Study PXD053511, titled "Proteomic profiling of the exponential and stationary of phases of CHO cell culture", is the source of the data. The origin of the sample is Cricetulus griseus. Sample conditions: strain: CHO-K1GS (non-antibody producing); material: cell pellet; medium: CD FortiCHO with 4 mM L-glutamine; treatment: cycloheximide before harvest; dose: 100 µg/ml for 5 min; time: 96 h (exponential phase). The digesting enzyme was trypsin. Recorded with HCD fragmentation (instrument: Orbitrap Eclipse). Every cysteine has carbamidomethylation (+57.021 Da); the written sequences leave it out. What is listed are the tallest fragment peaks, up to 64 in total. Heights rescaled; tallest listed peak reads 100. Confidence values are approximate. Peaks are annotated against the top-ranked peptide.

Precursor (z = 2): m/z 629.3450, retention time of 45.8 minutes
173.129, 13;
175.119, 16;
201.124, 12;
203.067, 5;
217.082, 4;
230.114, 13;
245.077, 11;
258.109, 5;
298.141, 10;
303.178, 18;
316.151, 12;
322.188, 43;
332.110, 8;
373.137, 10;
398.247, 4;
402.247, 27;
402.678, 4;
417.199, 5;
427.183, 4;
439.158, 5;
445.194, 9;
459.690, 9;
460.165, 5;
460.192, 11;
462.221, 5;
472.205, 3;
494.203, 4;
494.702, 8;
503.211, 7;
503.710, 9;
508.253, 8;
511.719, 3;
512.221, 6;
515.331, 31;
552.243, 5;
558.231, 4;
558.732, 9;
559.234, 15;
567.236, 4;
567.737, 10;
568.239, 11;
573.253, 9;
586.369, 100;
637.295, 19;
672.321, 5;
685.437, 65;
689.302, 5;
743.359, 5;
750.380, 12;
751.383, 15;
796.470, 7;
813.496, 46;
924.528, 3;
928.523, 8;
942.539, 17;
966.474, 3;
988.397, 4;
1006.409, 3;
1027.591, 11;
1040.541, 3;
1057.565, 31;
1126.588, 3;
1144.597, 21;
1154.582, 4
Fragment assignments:
* 175.119 = y1
* 303.178 = y2
* 402.247 = y3
* 515.331 = y4
* 586.369 = y5
* 685.437 = y6
* 813.496 = y7
* 942.539 = y8
* 1057.565 = y9
* 1144.597 = y10
* 201.124 = b2
* 316.151 = b3
* 445.194 = b4
* 573.253 = b5
* 672.321 = b6
* 743.359 = b7
* 796.470 = y7-17
* 924.528 = y8-18
* 1040.541 = y9-17
* 1126.588 = y10-18
* 298.141 = b3-18
* 427.183 = b4-18
* 173.129 = a2
* 417.199 = a4
* 203.067 = int SD
* 217.082 = int DE-28
* 230.114 = int EQ-28
* 245.077 = int DE
* 258.109 = int EQ
* 332.110 = int SDE
* 373.137 = int DEQ
* 472.205 = int DEQV
Proposed peptides:
1) LSDEQVALVQR, 99%
Molecular formula: C53H92N16O19 | Monoisotopic mass: 1256.6725 Da | Mass error: +2.4 ppm | Explained intensity: 66% | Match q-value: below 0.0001 | Source protein: Ribosome biogenesis protein BOP1 (Bop1, G3HWM5) | Position in protein: 182-192 | Species: Cricetulus griseus | Order not shown by the fragments: none